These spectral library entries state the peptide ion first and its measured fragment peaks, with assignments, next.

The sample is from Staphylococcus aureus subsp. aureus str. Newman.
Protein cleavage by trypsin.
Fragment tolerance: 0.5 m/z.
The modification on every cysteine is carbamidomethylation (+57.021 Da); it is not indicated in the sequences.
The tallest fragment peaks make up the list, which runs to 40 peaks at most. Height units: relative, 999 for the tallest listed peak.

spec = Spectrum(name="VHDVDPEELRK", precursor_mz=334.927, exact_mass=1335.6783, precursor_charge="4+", peakList=[(129.09, 10), (147.14, 10), (173.14, 37), (201.20, 18), (208.72, 25, "y3²⁺"), (212.19, 24), (226.22, 10), (237.25, 16), (247.69, 26), (257.84, 180, "y6³⁺"), (283.69, 473, "b5²⁺"), (316.34, 47), (317.25, 57), (318.50, 58), (325.62, 98), (326.35, 33), (328.56, 53), (379.11, 319), (379.81, 61), (386.33, 999, "y6²⁺"), (412.10, 53), (435.73, 32), (436.66, 20), (443.74, 87, "y7²⁺"), (451.26, 122, "b4"), (467.09, 18), (566.30, 44, "b5")])
Conf.: near certain

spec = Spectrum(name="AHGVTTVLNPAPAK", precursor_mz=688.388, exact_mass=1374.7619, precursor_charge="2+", peakList=[(209.04, 34), (257.16, 29), (266.09, 38, "b3"), (315.23, 41, "y3"), (333.18, 47), (356.20, 30), (365.25, 29, "b4"), (413.24, 50), (427.30, 29), (432.27, 86), (443.36, 55), (455.37, 40), (473.36, 37), (483.42, 32, "y5"), (488.34, 61), (512.33, 58), (542.34, 29), (572.38, 32), (597.39, 52, "y6"), (624.37, 63), (625.51, 123), (652.67, 143), (653.59, 72), (666.40, 65, "b7"), (670.66, 999), (671.48, 146), (676.26, 69), (679.15, 207, "precursor-H2O²⁺"), (679.97, 64), (710.57, 54, "y7"), (779.48, 36, "b8"), (809.66, 32, "y8"), (852.73, 90), (893.56, 46), (908.84, 40), (909.60, 116), (910.73, 73), (1011.70, 120, "y10"), (1061.65, 40, "b11"), (1167.87, 194, "y12")])
Conf.: near certain

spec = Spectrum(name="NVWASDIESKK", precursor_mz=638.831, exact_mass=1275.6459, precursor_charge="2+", peakList=[(258.21, 87, "y2-NH3"), (300.09, 75), (321.31, 154), (400.20, 169, "b3"), (425.95, 119), (450.35, 327), (471.20, 112, "b4"), (482.35, 69), (500.26, 315), (510.15, 198), (510.98, 151), (523.59, 150, "y9-H2O²⁺"), (528.31, 187), (532.41, 999, "y9²⁺"), (546.25, 386), (576.28, 175), (586.64, 145), (604.44, 178, "y5"), (617.36, 133), (618.38, 164), (621.48, 400), (623.41, 141), (630.14, 940, "precursor-H2O²⁺"), (719.55, 125, "y6"), (749.53, 261), (806.58, 312, "y7"), (807.57, 77, "y7 isotope"), (820.52, 115), (827.04, 82), (850.53, 164), (877.60, 481, "y8"), (878.61, 130, "y8 isotope"), (921.55, 414), (1020.73, 93), (1063.63, 767, "y9"), (1064.61, 268, "y9 isotope"), (1091.66, 186), (1122.71, 69), (1123.57, 86), (1140.62, 65)])
Conf.: near certain

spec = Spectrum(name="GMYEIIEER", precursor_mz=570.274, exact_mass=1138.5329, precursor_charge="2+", peakList=[(293.10, 149), (304.17, 145, "y2"), (307.12, 49), (352.16, 104, "b3"), (406.27, 48), (415.24, 71, "y3-H2O"), (433.26, 629, "y3"), (453.22, 48, "a4"), (463.24, 36, "b4-H2O"), (467.30, 87, "y7-H2O²⁺"), (476.28, 733, "y7²⁺"), (481.24, 351, "b4"), (518.37, 55), (539.39, 54), (546.35, 999, "y4"), (549.40, 73), (552.54, 110), (558.39, 63), (561.27, 195, "precursor-H2O²⁺"), (576.32, 95, "b5-H2O"), (594.31, 460, "b5"), (604.14, 85), (631.44, 28), (641.47, 33, "y5-H2O"), (659.46, 737, "y5"), (677.46, 61), (679.55, 65), (689.40, 60, "b6-H2O"), (707.38, 536, "b6"), (734.60, 99), (738.17, 67), (747.91, 40), (770.20, 147), (788.52, 493, "y6"), (798.65, 208), (812.58, 44), (836.51, 149, "b7"), (933.67, 31, "y7-H2O"), (951.64, 448, "y7"), (965.54, 83, "b8")])
Conf.: near certain

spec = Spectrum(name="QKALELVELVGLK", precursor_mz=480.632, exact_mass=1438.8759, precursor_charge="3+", peakList=[(254.39, 45), (317.26, 195, "y3"), (319.39, 59), (328.16, 67, "b3"), (342.24, 115, "b6²⁺"), (368.62, 87), (377.66, 150), (379.28, 341, "y7²⁺"), (382.94, 286, "b7-H2O²⁺"), (391.68, 333, "b7²⁺"), (416.35, 242, "y4"), (435.63, 165), (437.73, 163), (452.28, 129), (456.32, 152, "b8²⁺"), (462.18, 210), (468.68, 122), (471.46, 119), (512.98, 139, "b9²⁺"), (529.42, 297, "y5"), (532.12, 98), (542.13, 189), (552.28, 81, "b5-H2O"), (553.43, 88, "b10-H2O²⁺ or b5-NH3"), (562.20, 130), (570.23, 131, "b5"), (587.35, 74), (606.35, 171), (607.07, 66), (647.57, 66), (651.52, 74), (658.51, 999, "y6"), (665.45, 59, "b6-H2O"), (666.54, 145), (669.48, 64), (683.47, 231, "b6"), (712.10, 182), (757.51, 280, "y7"), (782.69, 81), (870.60, 57, "y8")])
Conf.: near certain